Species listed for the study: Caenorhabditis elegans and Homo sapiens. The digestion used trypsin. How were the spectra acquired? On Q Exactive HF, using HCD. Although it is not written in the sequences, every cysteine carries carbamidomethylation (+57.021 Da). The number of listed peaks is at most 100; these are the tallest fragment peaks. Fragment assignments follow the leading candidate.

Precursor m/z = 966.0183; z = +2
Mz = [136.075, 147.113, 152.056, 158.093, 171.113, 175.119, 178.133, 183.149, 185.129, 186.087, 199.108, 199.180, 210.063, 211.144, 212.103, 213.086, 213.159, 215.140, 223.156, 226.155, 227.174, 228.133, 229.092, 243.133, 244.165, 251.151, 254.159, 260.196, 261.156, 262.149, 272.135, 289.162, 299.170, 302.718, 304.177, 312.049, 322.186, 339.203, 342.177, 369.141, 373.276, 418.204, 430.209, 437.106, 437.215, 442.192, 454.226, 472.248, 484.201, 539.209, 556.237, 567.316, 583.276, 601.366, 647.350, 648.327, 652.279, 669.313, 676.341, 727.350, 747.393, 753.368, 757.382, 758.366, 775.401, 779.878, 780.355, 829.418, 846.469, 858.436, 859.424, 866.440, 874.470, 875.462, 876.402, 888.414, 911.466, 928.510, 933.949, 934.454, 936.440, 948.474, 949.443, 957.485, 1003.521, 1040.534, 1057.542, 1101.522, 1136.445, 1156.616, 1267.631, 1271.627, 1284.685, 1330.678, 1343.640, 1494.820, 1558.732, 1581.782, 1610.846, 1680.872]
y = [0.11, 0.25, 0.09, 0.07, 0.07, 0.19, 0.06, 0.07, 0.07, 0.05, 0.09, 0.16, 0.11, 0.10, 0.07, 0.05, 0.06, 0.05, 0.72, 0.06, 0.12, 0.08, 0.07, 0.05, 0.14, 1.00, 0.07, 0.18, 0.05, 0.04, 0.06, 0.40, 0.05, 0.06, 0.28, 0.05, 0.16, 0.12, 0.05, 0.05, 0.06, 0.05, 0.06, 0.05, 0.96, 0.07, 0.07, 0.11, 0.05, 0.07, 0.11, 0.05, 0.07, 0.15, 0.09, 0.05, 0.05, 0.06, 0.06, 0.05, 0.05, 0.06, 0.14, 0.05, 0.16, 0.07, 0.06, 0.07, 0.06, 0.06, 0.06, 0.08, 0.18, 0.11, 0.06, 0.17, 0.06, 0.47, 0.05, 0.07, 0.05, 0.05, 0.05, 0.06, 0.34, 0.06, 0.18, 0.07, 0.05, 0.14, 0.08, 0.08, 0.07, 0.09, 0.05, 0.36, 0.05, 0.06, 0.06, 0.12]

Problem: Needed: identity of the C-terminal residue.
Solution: It is lysine (K).

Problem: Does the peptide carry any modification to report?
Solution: No, none.

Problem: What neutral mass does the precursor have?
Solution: By the relation M = (m/z − 1.00728) × 2, M is 1930.022 Da.

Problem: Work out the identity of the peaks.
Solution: 147.113 y1 | 260.196 y2 | 373.276 y3 | 601.366 y5 | 928.510 y8 | 1057.542 y9 | 1156.616 y10 | 1284.685 y11 | 1494.820 y13 | 1680.872 y15 | 251.151 b2 | 322.186 b3 | 437.215 b4 | 647.350 b6 | 775.401 b7 | 874.470 b8 | 1003.521 b9 | 1330.678 b12 | 1558.732 b14 | 779.878 b14++ | 911.466 y8-NH3 | 1040.534 y9-NH3 | 1267.631 y11-NH3 | 304.177 b3-H2O | 223.156 a2 | 957.485 precursor-NH3++ | 171.113 int PT-CO | 183.149 int PL-CO | 185.129 int LA | 199.108 int PT | 199.180 int LL-CO | 211.144 int PL | 213.086 int DP | 227.174 int LL | 228.133 int QV | 229.092 int NN | 339.203 int PLQ | 342.177 int NNL | 442.192 int PTEN | 454.226 int DPLQ | 556.237 int PTENN | 567.316 int PLQVE

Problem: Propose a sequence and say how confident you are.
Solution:
#1 HLADPLQVEPTENNLLK: almost certain, 99%

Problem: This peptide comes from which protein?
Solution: Small ribosomal subunit protein mS39 (let-630, Q9N584, Caenorhabditis elegans), residues 113 to 129.

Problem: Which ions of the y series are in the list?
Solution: y1, y2, y3, y5, y8, y9, y10, y11, y13 and y15.

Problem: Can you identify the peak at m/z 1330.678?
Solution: The peak at m/z 1330.678 belongs to b12, i.e. the first 12 residues (HLADPLQVEPTE), charge 1+.

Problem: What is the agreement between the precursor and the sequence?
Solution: The theoretical m/z is 966.0153, which gives an error of +3.1 ppm.